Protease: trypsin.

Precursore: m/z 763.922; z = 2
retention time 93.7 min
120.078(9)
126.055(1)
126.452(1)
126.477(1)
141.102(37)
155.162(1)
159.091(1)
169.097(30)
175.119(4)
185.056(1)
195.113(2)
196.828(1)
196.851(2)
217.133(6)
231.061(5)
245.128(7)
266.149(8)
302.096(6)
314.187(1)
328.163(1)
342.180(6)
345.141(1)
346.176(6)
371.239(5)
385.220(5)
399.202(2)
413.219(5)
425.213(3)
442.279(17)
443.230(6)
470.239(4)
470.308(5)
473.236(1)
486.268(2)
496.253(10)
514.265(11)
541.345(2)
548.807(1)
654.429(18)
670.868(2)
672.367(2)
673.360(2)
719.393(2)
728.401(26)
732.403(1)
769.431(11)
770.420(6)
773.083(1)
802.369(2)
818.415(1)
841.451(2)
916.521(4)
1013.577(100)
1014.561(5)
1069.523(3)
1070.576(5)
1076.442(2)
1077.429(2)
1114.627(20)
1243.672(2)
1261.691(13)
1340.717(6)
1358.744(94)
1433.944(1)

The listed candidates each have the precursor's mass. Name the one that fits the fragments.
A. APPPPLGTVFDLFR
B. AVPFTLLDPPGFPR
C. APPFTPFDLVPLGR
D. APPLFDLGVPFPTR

The answer is C, APPFTPFDLVPLGR. Series b and y, matched ions: 6 for A, 2 for B, 14 for C and 6 for D.

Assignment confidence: 0.99
Fragment assignments:
y9: 1013.577
y12: 1358.744
a2: 141.102
b2: 169.097
y13++: 728.401
y10: 1114.627
y6: 654.429
y4: 442.279
y11: 1261.691
b5: 514.265
b5-H2O: 496.253
Imm-F: 120.078
b3: 266.149
internal PF: 245.128
internal PPFT: 443.230
internal PPF: 342.180
internal PFT: 346.176
internal PF-CO: 217.133
b4: 413.219
a4: 385.220
y1: 175.119
y8: 916.521
y13-H2O++: 719.393
y5: 541.345
a5: 486.268
internal PP: 195.113
y11-H2O: 1243.672
y12-H2O++: 670.868
internal PFDL: 473.236
internal PFT-H2O: 328.163
y10-H2O++: 548.807